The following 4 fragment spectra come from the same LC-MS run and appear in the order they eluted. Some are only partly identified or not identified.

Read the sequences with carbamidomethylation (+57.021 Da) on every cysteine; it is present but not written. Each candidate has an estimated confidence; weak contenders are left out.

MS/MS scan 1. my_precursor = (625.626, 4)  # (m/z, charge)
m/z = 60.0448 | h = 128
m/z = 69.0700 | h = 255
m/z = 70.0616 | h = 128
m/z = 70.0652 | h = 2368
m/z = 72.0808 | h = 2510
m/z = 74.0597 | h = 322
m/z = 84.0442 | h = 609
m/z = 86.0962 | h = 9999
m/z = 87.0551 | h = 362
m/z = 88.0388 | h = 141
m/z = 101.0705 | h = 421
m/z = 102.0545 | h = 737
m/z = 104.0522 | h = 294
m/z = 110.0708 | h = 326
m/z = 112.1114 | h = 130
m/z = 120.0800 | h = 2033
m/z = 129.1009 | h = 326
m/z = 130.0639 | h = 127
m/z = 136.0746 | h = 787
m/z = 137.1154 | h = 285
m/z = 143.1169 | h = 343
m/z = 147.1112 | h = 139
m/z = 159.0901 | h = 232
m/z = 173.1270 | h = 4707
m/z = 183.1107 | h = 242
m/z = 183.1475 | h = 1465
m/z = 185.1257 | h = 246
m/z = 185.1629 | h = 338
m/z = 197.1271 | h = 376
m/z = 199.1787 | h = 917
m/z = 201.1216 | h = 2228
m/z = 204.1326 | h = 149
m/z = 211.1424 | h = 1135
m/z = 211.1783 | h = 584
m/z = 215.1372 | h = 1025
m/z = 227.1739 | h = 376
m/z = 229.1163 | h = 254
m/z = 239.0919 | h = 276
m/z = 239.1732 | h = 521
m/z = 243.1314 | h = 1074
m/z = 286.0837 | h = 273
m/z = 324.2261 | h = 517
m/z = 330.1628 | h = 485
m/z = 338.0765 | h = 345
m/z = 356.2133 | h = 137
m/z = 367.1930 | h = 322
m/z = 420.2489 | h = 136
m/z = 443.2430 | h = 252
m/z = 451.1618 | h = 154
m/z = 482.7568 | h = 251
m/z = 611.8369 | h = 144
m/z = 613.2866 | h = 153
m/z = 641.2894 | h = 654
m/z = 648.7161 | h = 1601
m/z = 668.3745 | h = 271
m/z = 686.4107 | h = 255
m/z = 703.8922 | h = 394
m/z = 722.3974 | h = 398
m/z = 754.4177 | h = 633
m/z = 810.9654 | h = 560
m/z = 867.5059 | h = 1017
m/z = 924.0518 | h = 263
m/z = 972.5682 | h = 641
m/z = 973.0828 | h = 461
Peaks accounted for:
ion	m/z
y1+	147.1112
y1++	74.0597
y2+	204.1326
y3+	367.1930
y11++	611.8369
y12++	668.3745
y13++	703.8922
y14++	754.4177
y15++	810.9654
y16++	867.5059
y17++	924.0518
y18++	972.5682
y18+++	648.7161
y19+++	686.4107
b2+	201.1216
b3+	330.1628
b4+	443.2430
y1-H2O+	129.1009
b2-H2O+	183.1107
a1+	60.0448
a2+	173.1270
internal LP-CO	183.1475
internal AL	185.1257
internal LT-H2O	197.1271
internal LL-CO	199.1787
internal LP	211.1424
internal LT	215.1372
internal LL	227.1739
internal LE	243.1314
internal LLP	324.2261
internal LEL	356.2133
immonium P	70.0652
immonium E-H2O	84.0442
immonium L/I	86.0962
immonium N	87.0551
immonium E	102.0545
immonium Y	136.0746
Top candidate: SLELLPIILTALATKKENLAYGK - secure

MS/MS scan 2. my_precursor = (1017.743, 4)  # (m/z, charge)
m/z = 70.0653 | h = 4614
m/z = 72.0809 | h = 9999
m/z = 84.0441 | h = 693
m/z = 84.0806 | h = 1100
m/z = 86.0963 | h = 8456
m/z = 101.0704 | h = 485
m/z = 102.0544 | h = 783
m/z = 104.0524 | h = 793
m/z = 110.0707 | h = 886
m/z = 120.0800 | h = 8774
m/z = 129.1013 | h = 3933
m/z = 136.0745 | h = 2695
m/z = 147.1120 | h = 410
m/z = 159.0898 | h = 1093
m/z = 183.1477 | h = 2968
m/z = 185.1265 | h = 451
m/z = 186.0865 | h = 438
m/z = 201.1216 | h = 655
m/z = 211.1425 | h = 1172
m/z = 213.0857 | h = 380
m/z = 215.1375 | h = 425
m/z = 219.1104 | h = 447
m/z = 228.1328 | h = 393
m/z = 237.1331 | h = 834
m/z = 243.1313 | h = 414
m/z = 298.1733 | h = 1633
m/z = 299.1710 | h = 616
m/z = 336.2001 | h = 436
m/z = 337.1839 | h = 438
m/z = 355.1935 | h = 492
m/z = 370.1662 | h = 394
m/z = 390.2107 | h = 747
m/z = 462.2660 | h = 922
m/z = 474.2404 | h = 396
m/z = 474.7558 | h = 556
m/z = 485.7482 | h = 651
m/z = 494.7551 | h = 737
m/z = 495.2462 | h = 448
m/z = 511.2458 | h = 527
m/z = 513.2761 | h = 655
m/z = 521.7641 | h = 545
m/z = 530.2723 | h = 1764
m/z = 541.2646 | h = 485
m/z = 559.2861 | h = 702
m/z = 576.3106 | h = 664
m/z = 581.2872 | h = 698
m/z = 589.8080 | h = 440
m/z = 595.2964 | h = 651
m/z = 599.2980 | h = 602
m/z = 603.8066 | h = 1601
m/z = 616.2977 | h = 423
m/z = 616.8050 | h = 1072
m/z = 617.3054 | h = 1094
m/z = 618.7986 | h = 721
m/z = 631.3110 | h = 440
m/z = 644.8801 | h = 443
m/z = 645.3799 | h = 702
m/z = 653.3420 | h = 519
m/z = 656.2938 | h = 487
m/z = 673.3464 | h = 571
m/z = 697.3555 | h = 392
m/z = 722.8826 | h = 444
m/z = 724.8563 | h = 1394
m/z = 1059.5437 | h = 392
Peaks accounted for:
ion	m/z
y1+	147.1120
y3+	390.2107
y7++	474.7558
y12++	724.8563
b4+	462.2660
b5+	576.3106
b6++	337.1839
b9++	494.7551
b10+	1059.5437
b10++	530.2723
b11++	603.8066
b12++	653.3420
y1-H2O+	129.1013
b5-NH3+	559.2861
b9-H2O++	485.7482
b10-NH3++	521.7641
b11-NH3++	595.2964
internal PI-CO	183.1477
internal AN	186.0865
internal TV	201.1216
internal PI	211.1425
internal PD	213.0857
internal LE-CO	215.1375
internal AF	219.1104
internal LE	243.1313
internal PIS	298.1733
internal PISG	355.1935
immonium P	70.0653
immonium V	72.0809
immonium E-H2O	84.0441
immonium K-NH3	84.0806
immonium L/I	86.0963
immonium E	102.0544
immonium M	104.0524
immonium F	120.0800
immonium Y	136.0745
immonium W	159.0898
Top candidate: KIGYNPDTVAFVPISGWN(+0.98)GDNMLEPSANMPWFKGWK - favoured; or KIGYNPDTVAFVPISGWNGDN(+0.98)MLEPSANMPWFKGWK - outside chance
Same sequence; the site is what is uncertain.

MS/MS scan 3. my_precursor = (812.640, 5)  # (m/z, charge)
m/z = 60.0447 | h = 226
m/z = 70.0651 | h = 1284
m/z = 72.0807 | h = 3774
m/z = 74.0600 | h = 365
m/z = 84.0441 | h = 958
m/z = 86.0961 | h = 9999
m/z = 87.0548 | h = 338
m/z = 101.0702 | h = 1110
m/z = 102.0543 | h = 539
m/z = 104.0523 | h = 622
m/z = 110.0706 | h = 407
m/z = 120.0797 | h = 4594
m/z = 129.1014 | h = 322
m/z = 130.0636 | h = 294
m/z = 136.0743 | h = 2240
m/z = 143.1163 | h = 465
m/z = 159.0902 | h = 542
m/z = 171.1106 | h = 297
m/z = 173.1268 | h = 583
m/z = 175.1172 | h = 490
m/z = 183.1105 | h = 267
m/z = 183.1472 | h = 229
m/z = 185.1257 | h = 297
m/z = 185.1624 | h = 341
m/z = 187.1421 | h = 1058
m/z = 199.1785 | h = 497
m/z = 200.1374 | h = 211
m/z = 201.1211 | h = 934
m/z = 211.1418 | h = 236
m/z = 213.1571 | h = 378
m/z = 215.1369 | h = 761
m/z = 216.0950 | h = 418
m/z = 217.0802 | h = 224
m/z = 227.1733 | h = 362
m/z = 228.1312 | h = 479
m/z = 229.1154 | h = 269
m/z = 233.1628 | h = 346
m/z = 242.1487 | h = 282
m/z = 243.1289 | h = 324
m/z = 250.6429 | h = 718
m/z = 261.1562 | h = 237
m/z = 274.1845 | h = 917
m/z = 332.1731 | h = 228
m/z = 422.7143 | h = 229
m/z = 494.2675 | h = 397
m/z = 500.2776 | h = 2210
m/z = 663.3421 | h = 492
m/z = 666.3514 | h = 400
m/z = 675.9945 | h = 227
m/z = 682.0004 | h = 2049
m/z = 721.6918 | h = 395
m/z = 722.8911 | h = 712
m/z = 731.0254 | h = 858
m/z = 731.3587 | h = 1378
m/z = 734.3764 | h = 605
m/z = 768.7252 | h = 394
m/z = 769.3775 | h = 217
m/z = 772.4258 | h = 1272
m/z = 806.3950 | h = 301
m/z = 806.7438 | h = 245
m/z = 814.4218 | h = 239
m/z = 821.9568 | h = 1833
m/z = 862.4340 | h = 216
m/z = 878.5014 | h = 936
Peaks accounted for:
ion	m/z
y1+	175.1172
y2+	274.1845
y4+	500.2776
y4++	250.6429
y5+	663.3421
y5++	332.1731
y6+	734.3764
y7+	862.4340
y11++	666.3514
y12++	722.8911
y13++	772.4258
y14++	821.9568
y15++	878.5014
b2+	171.1106
b5+	494.2675
b18+++	682.0004
b19+++	731.0254
b20+++	768.7252
y7-H2O++	422.7143
a2+	143.1163
internal IS-CO	173.1268
internal IS-H2O	183.1105
internal VI-CO	185.1624
internal LL-CO	199.1785
internal IN-CO	200.1374
internal IS	201.1211
internal VI	213.1571
internal NT	216.0950
internal TD	217.0802
internal LL	227.1733
internal IN	228.1312
internal DI	229.1154
internal FL-CO	233.1628
internal FL	261.1562
immonium S	60.0447
immonium P	70.0651
immonium V	72.0807
immonium T	74.0600
immonium E-H2O	84.0441
immonium L/I	86.0961
immonium N	87.0548
immonium Q	101.0702
immonium E	102.0543
immonium H	110.0706
immonium F	120.0797
immonium Y	136.0743
b19+++ 13C	731.3587
Top candidate: GISHVIVDEIHERDINTDFLLVVLRDVVQAYPEVR - probable

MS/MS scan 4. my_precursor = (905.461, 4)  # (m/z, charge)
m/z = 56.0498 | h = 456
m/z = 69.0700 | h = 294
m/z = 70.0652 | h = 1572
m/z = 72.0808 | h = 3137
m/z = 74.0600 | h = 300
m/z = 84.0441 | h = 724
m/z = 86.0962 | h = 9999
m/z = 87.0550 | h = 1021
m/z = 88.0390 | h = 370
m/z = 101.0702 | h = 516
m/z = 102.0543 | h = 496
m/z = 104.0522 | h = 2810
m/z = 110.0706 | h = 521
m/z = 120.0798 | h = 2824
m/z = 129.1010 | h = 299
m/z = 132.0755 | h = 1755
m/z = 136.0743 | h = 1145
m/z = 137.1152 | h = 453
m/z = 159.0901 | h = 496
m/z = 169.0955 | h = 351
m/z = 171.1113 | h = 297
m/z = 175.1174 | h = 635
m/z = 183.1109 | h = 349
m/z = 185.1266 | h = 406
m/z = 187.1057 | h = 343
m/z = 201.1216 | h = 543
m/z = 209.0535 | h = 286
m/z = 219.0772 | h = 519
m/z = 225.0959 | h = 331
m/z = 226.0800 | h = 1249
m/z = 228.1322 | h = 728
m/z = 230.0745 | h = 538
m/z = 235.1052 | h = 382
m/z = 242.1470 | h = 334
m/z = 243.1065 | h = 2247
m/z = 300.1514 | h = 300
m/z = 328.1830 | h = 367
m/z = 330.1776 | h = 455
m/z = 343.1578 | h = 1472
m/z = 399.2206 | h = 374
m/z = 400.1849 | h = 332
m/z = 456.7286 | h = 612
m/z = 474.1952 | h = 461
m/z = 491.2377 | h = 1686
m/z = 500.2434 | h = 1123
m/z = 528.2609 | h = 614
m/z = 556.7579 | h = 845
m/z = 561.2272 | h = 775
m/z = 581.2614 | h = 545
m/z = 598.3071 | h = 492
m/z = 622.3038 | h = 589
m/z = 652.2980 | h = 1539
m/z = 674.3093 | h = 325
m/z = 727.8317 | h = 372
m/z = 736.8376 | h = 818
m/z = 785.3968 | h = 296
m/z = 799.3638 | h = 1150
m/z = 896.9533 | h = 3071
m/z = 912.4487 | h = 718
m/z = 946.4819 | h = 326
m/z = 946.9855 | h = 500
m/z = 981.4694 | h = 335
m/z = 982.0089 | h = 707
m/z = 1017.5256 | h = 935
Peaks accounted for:
ion	m/z
y1+	175.1174
y17++	896.9533
y17+++	598.3071
y18++	946.4819
y19++	982.0089
y20++	1017.5256
b2+	225.0959
b5+	581.2614
b6+	652.2980
b7+	799.3638
b7++	400.1849
b8+	912.4487
b8++	456.7286
b9++	500.2434
b11++	622.3038
b13++	736.8376
b4-NH3++	226.0800
b9-H2O+	981.4694
b9-H2O++	491.2377
b10-H2O++	556.7579
b13-H2O++	727.8317
internal PA	169.0955
internal AV	171.1113
internal LS-H2O	183.1109
internal LA	185.1266
internal LS	201.1216
internal SM	219.0772
internal LN	228.1322
internal ND	230.0745
internal YA	235.1052
internal AAV	242.1470
internal DLA	300.1514
internal LND	343.1578
internal MLND	474.1952
immonium P	70.0652
immonium V	72.0808
immonium T	74.0600
immonium E-H2O	84.0441
immonium L/I	86.0962
immonium N	87.0550
immonium D	88.0390
immonium Q	101.0702
immonium E	102.0543
immonium M	104.0522
immonium H	110.0706
immonium F	120.0798
immonium Y	136.0743
y18++ 13C	946.9855
Top candidate: HSQDLAFLSMLNDIAAVPATAMPFRGYAVLGGER - probable

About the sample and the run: organism=Homo sapiens. Experimental condition: strain: U2OS; material: cells; method: SILAC labelling, Q Exactive. Proteolysis: trypsin. Peptides were fragmented with HCD.